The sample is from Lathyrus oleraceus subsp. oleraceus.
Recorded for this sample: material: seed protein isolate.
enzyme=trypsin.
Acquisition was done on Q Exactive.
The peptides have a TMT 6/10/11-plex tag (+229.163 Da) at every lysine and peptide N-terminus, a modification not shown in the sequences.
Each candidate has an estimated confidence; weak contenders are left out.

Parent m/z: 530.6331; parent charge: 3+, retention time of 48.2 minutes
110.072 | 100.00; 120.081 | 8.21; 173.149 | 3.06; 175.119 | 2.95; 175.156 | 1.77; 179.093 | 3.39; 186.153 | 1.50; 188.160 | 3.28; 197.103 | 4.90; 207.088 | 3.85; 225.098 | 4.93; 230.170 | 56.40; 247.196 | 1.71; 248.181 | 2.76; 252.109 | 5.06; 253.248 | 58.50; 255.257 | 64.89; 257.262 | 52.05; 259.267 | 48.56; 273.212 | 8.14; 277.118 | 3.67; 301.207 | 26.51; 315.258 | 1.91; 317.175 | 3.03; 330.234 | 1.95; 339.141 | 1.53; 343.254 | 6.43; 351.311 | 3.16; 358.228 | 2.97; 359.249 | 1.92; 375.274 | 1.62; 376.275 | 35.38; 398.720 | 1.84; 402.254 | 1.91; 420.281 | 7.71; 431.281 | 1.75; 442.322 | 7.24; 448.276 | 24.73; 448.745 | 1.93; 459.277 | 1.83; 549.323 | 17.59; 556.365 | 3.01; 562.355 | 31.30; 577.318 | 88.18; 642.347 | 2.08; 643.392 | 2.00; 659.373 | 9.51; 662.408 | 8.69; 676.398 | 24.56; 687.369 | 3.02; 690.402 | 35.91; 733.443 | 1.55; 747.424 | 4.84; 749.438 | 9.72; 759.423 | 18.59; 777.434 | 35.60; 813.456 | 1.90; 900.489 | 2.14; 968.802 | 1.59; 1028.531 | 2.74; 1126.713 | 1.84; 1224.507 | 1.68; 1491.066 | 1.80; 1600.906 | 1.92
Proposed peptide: AFELSHNWK, confident
Formula: C69[13C]8H114N16[15N]2O18
Monoisotopic mass: 1588.8768 Da
Taxon: Pisum sativum
Observed mass: 1588.877 Da
Order not shown by the fragments: none
Peak identities:
| m/z | ion |
|---|---|
| 110.072 | Imm-H |
| 120.081 | Imm-F |
| 197.103 | int SH-CO |
| 207.088 | int SH-H2O |
| 225.098 | int SH |
| 230.170 | intact tag |
| 252.109 | int HN |
| 273.212 | a1 |
| 277.118 | int FE |
| 301.207 | b1 |
| 339.141 | int SHN |
| 359.249 | y1-NH3 |
| 376.275 | y1 |
| 398.720 | y4-NH3++ |
| 420.281 | a2 |
| 448.276 | b2 |
| 448.745 | b6-H2O++ |
| 549.323 | a3 |
| 562.355 | y2 |
| 577.318 | b3 |
| 659.373 | y3-NH3 |
| 662.408 | a4 |
| 676.398 | y3 |
| 690.402 | b4 |
| 749.438 | a5 |
| 759.423 | b5-H2O |
| 777.434 | b5 |
| 813.456 | y4 |
| 900.489 | y5 |
| 1028.531 | b7 |